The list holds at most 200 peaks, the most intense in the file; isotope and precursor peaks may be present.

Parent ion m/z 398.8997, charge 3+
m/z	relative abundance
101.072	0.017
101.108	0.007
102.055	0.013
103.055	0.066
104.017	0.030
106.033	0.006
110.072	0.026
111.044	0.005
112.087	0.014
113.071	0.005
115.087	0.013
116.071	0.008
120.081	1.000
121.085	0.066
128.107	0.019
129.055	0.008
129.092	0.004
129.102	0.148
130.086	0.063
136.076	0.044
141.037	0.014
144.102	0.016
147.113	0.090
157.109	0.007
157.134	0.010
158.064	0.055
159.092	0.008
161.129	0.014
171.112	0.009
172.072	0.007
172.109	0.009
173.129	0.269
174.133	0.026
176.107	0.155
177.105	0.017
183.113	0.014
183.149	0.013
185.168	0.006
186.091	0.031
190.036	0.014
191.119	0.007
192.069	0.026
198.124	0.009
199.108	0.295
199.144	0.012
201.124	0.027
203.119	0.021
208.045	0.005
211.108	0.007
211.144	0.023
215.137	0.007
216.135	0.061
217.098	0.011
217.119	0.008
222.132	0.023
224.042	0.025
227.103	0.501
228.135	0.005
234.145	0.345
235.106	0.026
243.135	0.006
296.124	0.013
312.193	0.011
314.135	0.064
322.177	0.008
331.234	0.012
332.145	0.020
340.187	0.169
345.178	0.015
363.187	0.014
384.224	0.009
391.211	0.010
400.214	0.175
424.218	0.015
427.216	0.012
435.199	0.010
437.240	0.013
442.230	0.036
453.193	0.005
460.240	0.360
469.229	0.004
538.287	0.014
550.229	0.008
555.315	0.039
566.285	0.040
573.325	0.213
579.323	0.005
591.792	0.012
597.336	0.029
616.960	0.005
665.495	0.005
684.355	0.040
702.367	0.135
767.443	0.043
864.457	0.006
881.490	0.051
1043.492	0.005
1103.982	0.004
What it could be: no peptide assigned
Measured neutral mass: 1193.677 Da

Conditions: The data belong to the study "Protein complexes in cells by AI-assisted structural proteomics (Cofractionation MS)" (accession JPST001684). Sample: Bacillus subtilis subsp. subtilis str. 168. Sample details: strain: 168. The proteins had been digested by trypsin. The instrument was Q Exactive.